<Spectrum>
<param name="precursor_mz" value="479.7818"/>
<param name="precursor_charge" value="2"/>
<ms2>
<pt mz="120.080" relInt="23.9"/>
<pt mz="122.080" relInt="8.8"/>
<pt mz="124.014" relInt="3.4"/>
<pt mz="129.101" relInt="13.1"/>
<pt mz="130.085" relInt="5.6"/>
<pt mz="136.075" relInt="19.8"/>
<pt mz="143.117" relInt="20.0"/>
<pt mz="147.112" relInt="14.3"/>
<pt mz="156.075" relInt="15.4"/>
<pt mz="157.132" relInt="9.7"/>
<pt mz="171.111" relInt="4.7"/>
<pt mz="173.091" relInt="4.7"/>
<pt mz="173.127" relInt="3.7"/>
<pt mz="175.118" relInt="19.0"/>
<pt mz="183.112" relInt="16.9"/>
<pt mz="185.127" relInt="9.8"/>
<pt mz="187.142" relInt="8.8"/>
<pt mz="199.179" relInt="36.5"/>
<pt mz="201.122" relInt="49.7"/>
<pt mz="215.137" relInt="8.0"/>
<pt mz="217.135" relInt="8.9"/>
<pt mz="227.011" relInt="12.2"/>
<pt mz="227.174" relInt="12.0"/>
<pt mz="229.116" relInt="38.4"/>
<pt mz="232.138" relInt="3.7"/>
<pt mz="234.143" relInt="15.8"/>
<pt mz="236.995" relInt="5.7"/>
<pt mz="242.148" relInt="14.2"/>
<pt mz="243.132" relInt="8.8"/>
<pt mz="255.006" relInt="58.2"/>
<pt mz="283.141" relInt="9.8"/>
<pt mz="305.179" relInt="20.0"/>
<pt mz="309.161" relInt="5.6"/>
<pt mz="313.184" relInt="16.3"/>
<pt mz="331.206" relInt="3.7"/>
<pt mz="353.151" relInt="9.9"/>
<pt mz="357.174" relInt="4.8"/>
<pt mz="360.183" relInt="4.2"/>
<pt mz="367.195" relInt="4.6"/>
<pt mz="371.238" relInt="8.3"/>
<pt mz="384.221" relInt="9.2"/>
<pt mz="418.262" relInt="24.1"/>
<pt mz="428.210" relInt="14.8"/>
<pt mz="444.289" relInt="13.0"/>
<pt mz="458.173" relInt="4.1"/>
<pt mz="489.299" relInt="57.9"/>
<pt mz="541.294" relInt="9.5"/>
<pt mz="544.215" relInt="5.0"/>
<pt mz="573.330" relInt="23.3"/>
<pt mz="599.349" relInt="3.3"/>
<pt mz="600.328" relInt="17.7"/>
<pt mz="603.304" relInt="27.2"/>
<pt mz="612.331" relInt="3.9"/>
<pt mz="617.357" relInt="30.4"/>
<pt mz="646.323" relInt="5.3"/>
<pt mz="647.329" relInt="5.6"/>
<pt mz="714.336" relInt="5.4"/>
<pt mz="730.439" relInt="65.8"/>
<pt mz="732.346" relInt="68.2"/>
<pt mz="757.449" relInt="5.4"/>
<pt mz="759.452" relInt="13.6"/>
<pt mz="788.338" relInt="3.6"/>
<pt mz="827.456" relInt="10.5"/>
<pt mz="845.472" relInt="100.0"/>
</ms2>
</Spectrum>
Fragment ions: 147.112 [y1], 234.143 [y2], 305.179 [y3], 418.262 [y4], 489.299 [y5], 617.357 [y6], 730.439 [y7], 845.472 [y8], 229.116 [b2], 541.294 [b5], 129.101 [y1-H2O], 130.085 [y1-NH3], 599.349 [y6-H2O], 600.328 [y6-NH3], 827.456 [y8-H2O], 201.122 [a2], 157.132 [int. AL-CO], 185.127 [int. AL], 242.148 [int. LQ], 313.184 [int. LQA], 357.174 [int. DLQ], 384.221 [int. QALA], 428.210 [int. DLQA]
Top candidate: IDLQALASK
ID confidence: confident, 99%
Molecular formula: C42H75N11O14; Monoisotopic mass: 957.5495 Da; Organism: Arabidopsis thaliana; Neutral mass: 957.549 Da; Residues the ladder does not order: none

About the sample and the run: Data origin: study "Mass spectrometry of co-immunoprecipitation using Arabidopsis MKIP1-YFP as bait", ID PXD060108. The biological source of the sample is Arabidopsis thaliana. Conditions of this sample: strain: Col-0; extract: anti-YFP co-immunoprecipitate. The proteins underwent trypsin digestion. The instrument was Q Exactive. The software merged each recognised isotope cluster into one peak at charge 1.